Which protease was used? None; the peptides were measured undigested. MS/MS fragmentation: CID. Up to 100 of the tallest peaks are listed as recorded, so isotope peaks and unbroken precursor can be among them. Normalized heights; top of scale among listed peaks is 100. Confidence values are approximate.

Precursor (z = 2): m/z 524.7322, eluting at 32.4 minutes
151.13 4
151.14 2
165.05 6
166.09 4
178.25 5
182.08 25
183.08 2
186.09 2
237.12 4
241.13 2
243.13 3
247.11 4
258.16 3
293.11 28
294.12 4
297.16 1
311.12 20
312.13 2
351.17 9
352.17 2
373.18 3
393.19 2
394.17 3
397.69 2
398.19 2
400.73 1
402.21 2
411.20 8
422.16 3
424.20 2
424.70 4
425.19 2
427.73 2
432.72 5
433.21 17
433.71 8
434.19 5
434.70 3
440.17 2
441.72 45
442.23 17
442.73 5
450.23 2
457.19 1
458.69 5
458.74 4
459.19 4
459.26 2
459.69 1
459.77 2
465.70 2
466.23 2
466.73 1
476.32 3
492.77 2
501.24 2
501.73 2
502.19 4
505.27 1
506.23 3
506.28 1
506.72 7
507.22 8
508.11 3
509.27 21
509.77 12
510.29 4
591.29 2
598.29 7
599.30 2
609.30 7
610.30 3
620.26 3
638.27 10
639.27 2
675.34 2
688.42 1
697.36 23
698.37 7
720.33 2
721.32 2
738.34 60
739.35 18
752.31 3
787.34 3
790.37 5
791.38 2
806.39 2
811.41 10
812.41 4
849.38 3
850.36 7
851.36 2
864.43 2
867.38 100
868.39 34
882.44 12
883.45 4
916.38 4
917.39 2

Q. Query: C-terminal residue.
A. Tyrosine [Y].

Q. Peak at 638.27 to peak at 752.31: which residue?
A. A residue mass of 114.04, that of asparagine (N), matches the observed gap of 114.04.

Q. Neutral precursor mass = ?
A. Taking the proton mass 1.00728 off the m/z and then multiplying by 2 gives 1047.450 Da.

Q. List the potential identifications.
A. QPANPTEEY (confidence 99%)

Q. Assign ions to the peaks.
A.
  182.08 y1
  183.08 y1 isotope
  186.09 AN internal
  293.11 y2-H2O
  294.12 y2-H2O isotope
  297.16 b3
  311.12 y2
  312.13 y2 isotope
  393.19 b4-H2O
  394.17 b4-NH3
  411.20 b4
  422.16 y3-H2O
  440.17 y3
  457.19 PTEE internal
  591.29 b6-H2O
  609.30 b6
  610.30 b6 isotope
  620.26 y5-H2O
  638.27 y5
  639.27 y5 isotope
  720.33 b7-H2O
  721.32 b7-NH3
  738.34 b7
  739.35 b7 isotope
  752.31 y6
  849.38 b8-H2O
  850.36 b8-NH3
  851.36 b8-NH3 isotope
  867.38 b8
  868.39 b8 isotope
Probable co-eluting peptide: TRDPQVNAF/2 at m/z 524.27, with y1 166.09, y2 237.12, b2 258.16, y3 351.17, b3 373.18, y4 450.23, b5 598.29, y6 675.34, b6 697.36, y7 790.37, b7 811.41, b8 882.44